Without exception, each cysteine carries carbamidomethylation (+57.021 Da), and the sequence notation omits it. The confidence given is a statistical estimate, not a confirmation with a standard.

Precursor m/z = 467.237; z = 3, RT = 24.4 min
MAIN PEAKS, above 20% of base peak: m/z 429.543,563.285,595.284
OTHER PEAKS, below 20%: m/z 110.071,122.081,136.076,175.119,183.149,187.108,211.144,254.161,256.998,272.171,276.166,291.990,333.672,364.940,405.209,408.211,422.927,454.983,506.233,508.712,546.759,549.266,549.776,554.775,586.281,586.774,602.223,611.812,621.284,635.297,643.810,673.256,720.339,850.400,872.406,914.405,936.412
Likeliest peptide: LPPRPAM[+15.9949]SEETR
Certainty: confident, 99%
Chemical formula: C58H98N18O20S
Matched intensity: 80%
Bond coverage: 8 of 11
Organism: Homo sapiens
Measured neutral mass: 1398.689 Da
Peaks accounted for: y1 175.12; y2 276.17; y3 405.21; y5 621.28; y8 936.41; y9 2+ 546.76; y10 2+ 595.28; y11 2+ 643.81; y11 3+ 429.54; b2 211.14; y8-CH4SO 872.41; y10-CH4SO 2+ 563.29; y10-H2O 2+ 586.28; y10-NH3 2+ 586.77; y11-CH4SO 2+ 611.81; y11-NH3 2+ 635.30; b5-H2O 2+ 272.17; a2 183.15; PR internal 254.16

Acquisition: Sample organism: Homo sapiens. The peptides come from proteins digested with trypsin. Fragmented by HCD.